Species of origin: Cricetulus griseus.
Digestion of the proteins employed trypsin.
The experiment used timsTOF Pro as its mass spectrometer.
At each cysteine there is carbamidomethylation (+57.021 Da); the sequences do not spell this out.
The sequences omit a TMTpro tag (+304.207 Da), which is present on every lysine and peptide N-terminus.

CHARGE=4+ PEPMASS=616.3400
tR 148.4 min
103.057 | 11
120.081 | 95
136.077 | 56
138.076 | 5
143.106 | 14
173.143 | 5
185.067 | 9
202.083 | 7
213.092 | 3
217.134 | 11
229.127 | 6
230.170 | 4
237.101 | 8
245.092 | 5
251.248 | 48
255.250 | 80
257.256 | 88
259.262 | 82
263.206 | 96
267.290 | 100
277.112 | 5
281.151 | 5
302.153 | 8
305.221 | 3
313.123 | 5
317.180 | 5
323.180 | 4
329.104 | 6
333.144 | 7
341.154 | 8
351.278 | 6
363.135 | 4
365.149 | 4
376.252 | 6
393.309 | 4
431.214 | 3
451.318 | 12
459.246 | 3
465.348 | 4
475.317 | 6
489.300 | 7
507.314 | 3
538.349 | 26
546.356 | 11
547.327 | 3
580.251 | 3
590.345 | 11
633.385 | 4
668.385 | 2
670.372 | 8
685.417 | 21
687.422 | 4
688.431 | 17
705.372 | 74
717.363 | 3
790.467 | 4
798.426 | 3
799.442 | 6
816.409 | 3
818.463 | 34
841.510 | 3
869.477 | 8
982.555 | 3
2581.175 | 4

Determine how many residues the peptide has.
The peptide has 18 residues.

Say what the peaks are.
451.318 [y1 +K]; 538.349 [y2 +S]; 685.417 [y3 +F]; 841.510 [y5 +GV]; 376.252 [b1 +A]; 475.317 [b2 +V]; 590.345 [b3 +D]; 705.372 [b4 +D]; 818.463 [b5 +I]; 668.385 [y3-NH3]; 120.081 [imm(F)]

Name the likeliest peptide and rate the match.
* AVDDIPFGITSNSGVFSK (confident, 99%)

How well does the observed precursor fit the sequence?
Error in ppm: -1.7 (calculated m/z 616.3410).

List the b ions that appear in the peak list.
b1, b2, b3, b4 and b5.